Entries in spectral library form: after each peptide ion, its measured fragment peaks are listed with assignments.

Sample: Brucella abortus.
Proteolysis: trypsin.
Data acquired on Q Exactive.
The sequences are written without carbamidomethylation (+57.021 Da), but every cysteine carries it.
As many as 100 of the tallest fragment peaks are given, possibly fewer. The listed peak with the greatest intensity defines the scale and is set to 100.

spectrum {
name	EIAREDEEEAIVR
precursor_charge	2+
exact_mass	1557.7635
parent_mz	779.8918
[1032.513] 100
[327.167] 47
[226.119] 44
[770.886] 42 <precursor-18^2>
[623.317] 36 <y10^2>
[1133.552] 35
[175.119] 25 <y1>
[679.847] 24
[391.237] 21
[1358.670] 19
[430.232] 19
[715.362] 19 <y12^2>
[761.415] 17
[516.757] 16
[1089.497] 16 <y9>
[719.392] 16
[173.129] 16
[845.418] 15
[577.309] 14
[670.833] 14
[215.139] 13 <a2>
[558.278] 12
[1172.500] 12 <b10>
[807.400] 11
[458.310] 11 <y4>
[1101.471] 11 <b9>
[707.993] 11
[960.445] 11 <y8>
[714.339] 11 <b6>
[506.274] 10
[187.145] 10
[567.281] 6
[142.123] 5
[1285.594] 5 <b11>
[1384.644] 5 <b12>
[902.408] 5
[735.424] 5
[762.388] 5
[587.352] 5 <y5>
[708.322] 5
[662.316] 4
[846.395] 4
[706.354] 4 <y12-18^2>
[716.390] 4 <y6>
[1228.563] 4 <y10-17>
[1322.607] 4
[198.126] 4
[1261.615] 4
[310.143] 3
[758.874] 3
[1061.486] 3
[824.859] 3
[1012.456] 3
[309.156] 3
[707.656] 3
[456.210] 3
[658.826] 3 <y11^2>
[581.781] 3
[230.116] 3
}
Match confidence: 0.99

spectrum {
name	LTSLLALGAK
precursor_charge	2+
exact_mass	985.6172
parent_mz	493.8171
[772.494] 100 <y8>
[187.145] 56 <a2>
[572.373] 46 <y6>
[459.294] 38 <y5>
[275.172] 38 <y3>
[142.123] 38
[873.543] 35 <y9>
[388.256] 32 <y4>
[215.140] 26 <b2>
[152.107] 23
[685.461] 21 <y7>
[197.129] 19 <b2-18>
[284.161] 19 <b3-18>
[385.245] 15 <internal SLLA>
[173.129] 14
[314.209] 13 <internal SLL>
[147.113] 12 <y1>
[129.103] 10 <y1-18>
[125.108] 10
[201.124] 9 <y2-17>
[419.264] 9
[169.135] 9
[210.949] 8
[266.150] 8
[199.182] 7 <internal LL-28>
[218.151] 7 <y2>
[302.171] 6 <b3>
[367.237] 6
[130.087] 6 <y1-17>
[267.134] 6
[601.293] 5
[447.223] 5
[754.484] 5 <y8-18>
[296.197] 5 <internal SLL-18>
[227.176] 5 <internal LL>
[242.150] 5 <internal ALG>
[544.273] 5
[468.286] 5
[883.527] 5
[313.189] 4 <internal ALGA>
[171.094] 3
[332.195] 3
[513.304] 3
[855.527] 3 <y9-18>
[397.245] 3 <b4-18>
[272.641] 3
[175.120] 2
[185.129] 2 <internal LA>
[155.118] 2
[298.213] 2 <internal LLA>
[120.082] 2
[537.339] 2
[161.093] 2 <internal TS-28>
[396.227] 2
[665.404] 2
[837.525] 2
[425.248] 2
[442.263] 2 <y5-17>
[467.296] 2
[157.134] 2 <internal LA-28>
[426.269] 2
[714.377] 2
[200.139] 2 <y2-18>
[406.757] 2
[486.298] 2
[369.251] 2
[387.266] 2
[189.088] 2 <internal TS>
[626.389] 2
[240.135] 2
[498.324] 2
}
Match confidence: 0.99